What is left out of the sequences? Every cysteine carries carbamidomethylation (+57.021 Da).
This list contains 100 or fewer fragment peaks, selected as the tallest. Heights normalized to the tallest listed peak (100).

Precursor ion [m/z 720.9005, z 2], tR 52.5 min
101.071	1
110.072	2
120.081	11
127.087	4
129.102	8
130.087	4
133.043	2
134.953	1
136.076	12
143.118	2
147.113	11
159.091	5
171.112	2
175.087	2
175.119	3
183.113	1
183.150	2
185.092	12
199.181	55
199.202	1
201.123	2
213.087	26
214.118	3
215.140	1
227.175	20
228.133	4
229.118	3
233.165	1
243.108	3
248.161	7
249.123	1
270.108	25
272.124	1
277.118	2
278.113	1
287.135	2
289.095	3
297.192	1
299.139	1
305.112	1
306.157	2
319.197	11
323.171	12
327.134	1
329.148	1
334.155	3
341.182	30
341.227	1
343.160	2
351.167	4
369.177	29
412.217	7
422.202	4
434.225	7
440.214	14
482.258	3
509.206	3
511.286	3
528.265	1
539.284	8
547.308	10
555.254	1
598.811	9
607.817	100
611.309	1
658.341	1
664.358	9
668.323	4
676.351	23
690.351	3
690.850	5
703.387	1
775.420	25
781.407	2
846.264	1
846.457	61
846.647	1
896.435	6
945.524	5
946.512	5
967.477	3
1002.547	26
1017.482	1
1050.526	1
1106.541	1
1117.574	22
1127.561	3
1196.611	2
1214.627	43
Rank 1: ILPDGVAVELDATK (almost certain)
Elemental formula: C64H109N15O22
Theoretical neutral mass: 1439.7872 Da
Error: -0.5 ppm
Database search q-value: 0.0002
Observed mass: 1439.786 Da
Residues whose order the peaks leave open: none
Peak labels: 607.82 y12^2+; 846.46 y8; 199.18 a2; 1214.63 y12; 369.18 PDGV internal; 1002.55 y10; 213.09 PD internal; 270.11 PDG internal; 775.42 y7; 676.35 y6; 1117.57 y11; 227.18 b2; 440.21 PDGVA internal; 185.09 PD-CO internal; 319.20 y3; 147.11 y1; 547.31 y5; 664.36 y13^2+; 598.81 y12-H2O^2+; 129.10 y1-H2O; 539.28 PDGVAV internal; 434.23 y4; 248.16 y2; 945.52 y9; 130.09 y1-NH3; 228.13 GVA internal; 229.12 VE internal; 343.16 DGVA internal; 201.12 VE-CO internal; 1196.61 y12-H2O; 143.12 VA-CO internal; 171.11 VA internal; 272.12 DGV internal; 658.34 y6-H2O

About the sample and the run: Origin (species): Psylliodes chrysocephalus. Sample details: material: whole body, adult females (pool of 4). The digestion used trypsin. How were the spectra acquired? On Q Exactive, using HCD.